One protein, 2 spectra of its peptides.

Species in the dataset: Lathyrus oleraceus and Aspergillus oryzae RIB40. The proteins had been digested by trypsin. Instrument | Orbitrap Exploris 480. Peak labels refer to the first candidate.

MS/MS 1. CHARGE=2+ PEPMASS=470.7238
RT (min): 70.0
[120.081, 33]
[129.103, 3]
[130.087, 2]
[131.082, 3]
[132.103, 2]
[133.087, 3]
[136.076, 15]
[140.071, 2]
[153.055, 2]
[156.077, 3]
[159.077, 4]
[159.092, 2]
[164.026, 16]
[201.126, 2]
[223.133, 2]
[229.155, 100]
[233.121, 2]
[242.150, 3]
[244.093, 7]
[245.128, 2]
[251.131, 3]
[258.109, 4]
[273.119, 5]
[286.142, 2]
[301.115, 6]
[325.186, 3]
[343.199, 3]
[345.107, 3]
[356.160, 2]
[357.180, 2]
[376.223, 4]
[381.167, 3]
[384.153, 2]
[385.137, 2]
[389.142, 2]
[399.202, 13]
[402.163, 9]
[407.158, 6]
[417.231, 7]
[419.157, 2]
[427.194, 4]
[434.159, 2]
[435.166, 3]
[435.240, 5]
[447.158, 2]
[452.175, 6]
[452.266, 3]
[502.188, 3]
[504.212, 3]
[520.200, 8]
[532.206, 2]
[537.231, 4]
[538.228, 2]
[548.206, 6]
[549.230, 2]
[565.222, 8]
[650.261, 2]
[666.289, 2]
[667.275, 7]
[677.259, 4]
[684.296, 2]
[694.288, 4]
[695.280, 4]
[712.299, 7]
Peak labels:
imm. F 120.08
a2 131.08
y1 132.10
imm. Y 136.08
b2 159.08
y2 229.16
int(NE) 244.09
a3 245.13
b3 273.12
int(GNE) 301.12
y3 376.22
b4-18 384.15
b4-17 385.14
b4 402.16
int(NEY) 407.16
a5 537.23
b5-17 548.21
b5 565.22
a6 684.30
b6-18 694.29
b6-17 695.28
b6 712.30
Candidates:
1) TGNEYFPL | almost certain

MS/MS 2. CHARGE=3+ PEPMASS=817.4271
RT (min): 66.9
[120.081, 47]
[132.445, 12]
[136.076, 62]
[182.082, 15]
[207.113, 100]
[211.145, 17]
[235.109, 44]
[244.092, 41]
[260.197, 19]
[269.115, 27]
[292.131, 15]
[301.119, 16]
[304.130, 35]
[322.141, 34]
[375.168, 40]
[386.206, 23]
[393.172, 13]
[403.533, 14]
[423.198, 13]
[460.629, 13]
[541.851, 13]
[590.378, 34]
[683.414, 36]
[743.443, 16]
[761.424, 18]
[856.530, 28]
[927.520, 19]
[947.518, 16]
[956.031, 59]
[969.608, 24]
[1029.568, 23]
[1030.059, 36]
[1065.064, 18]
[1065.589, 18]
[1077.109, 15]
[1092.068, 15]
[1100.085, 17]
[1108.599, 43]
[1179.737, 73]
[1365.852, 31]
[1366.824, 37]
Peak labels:
imm. F 120.08
imm. Y 136.08
a2 207.11
int(PL) 211.15
b2 235.11
y2 260.20
b3-18 304.13
b3 322.14
b4-18 375.17
b4 393.17
y9^2 541.85
y10^2 590.38
y12^2 683.41
y6 743.44
y7 856.53
y16^2 927.52
y17-17^2 947.52
y17^2 956.03
y8 969.61
y18^2 1029.57
y19^2 1065.06
y20-17^2 1100.09
y20^2 1108.60
y10 1179.74
Candidates:
1) AYSAFGNNM[Oxidation]IGEPLLITRPEIK | almost certain

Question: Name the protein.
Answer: D-xylose reductase [NAD(P)H] (AO090023000264, Q2UHY1, Aspergillus oryzae).

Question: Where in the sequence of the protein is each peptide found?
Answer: TGNEYFPL (120-127), AYSAFGNNMIGEPLLITRPEIK (214-235).

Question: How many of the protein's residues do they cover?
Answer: The coverage comes to 30 of 332 residues, or 9%.